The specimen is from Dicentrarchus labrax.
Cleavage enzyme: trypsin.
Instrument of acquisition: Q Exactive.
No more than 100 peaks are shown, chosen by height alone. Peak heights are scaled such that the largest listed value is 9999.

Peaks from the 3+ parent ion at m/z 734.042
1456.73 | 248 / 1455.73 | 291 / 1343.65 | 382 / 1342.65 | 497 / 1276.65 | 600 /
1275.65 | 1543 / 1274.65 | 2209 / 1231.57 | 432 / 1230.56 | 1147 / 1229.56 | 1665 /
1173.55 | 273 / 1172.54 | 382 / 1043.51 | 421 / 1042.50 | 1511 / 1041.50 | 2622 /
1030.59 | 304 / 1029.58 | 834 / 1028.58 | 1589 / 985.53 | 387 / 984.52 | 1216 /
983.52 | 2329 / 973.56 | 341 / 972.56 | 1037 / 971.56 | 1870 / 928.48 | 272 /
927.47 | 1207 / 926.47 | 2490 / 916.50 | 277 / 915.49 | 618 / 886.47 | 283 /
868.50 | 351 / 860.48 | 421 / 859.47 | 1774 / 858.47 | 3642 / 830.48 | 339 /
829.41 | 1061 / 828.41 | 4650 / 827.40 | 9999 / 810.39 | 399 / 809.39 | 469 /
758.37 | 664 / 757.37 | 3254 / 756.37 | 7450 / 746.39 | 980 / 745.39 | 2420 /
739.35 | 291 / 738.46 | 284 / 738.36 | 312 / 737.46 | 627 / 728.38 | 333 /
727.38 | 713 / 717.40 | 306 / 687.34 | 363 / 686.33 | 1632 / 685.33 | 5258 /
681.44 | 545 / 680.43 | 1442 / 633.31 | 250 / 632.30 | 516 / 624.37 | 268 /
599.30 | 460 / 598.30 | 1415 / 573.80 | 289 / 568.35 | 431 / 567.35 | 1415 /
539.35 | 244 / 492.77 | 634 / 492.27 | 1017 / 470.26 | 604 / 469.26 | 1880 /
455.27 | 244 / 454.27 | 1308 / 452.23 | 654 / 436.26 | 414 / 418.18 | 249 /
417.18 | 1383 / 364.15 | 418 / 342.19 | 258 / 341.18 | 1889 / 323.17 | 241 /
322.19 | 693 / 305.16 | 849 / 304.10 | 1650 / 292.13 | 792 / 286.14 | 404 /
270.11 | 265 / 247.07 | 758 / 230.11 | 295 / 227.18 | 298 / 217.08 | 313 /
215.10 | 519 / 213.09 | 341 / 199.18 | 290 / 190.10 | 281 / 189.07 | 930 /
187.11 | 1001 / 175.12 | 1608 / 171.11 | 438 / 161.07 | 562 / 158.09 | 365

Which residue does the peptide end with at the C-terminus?
R, arginine.

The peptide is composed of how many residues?
Its length is 20 residues.

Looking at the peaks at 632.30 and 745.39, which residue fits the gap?
The gap amounts to 113.09; the matching residue is leucine or isoleucine (L/I) at residue mass 113.08.

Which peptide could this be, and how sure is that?
AGYPDKIIIGMDVAASEFFR
Match probability: 0.99
Next best: -

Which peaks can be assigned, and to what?
y1+ 175.12, y2+ 322.19, y3+ 469.26, y4+ 598.30, y5+ 685.33, y6+ 756.37, y7+ 827.40, y8+ 926.47, y9+ 1041.50, y10+ 1172.54, y11+ 1229.56, y12+ 1342.65, y13+ 1455.73, b3+ 292.13, b6+ 632.30, b7+ 745.39, b8+ 858.47, b9+ 971.56, b10+ 1028.58, b12+ 1274.65, y1-NH3+ 158.09, y2-NH3+ 305.16, y3-NH3+ 452.23, y6-H2O+ 738.36, y7-H2O+ 809.39, b7-H2O+ 727.38, a7+ 717.40, a8+ 830.48, internal GM-CO 161.07, internal IG 171.11, internal DV-CO 187.11, internal GM 189.07, internal II-CO 199.18, internal PD 213.09, internal DV 215.10, internal SE 217.08, internal II 227.18, internal AAS 230.11, internal MD 247.07, internal DVA 286.14, internal GMD 304.10, internal PDK 341.18, internal SEF 364.15, internal IGMD 417.18, internal PDKI 454.27, internal PDKII 567.35, internal PDKIII 680.43, internal PDK isotope 342.19, internal IGMD isotope 418.18, internal PDKI isotope 455.27, y3+ isotope 470.26, internal PDKII isotope 568.35, y4+ isotope 599.30, b6+ isotope 633.31, internal PDKIII isotope 681.44, y5+ isotope 686.33, y5+ 2nd isotope 687.34, b7-H2O+ isotope 728.38, b7+ isotope 746.39, y6+ isotope 757.37, y6+ 2nd isotope 758.37, y7-H2O+ isotope 810.39, y7+ isotope 828.41, y7+ 2nd isotope 829.41, b8+ isotope 859.47, b8+ 2nd isotope 860.48, y8+ isotope 927.47, y8+ 2nd isotope 928.48, b9+ isotope 972.56, b9+ 2nd isotope 973.56, b10+ isotope 1029.58, b10+ 2nd isotope 1030.59, y9+ isotope 1042.50, y9+ 2nd isotope 1043.51, y10+ isotope 1173.55, y11+ isotope 1230.56, y11+ 2nd isotope 1231.57, b12+ isotope 1275.65, b12+ 2nd isotope 1276.65, y12+ isotope 1343.65, y13+ isotope 1456.73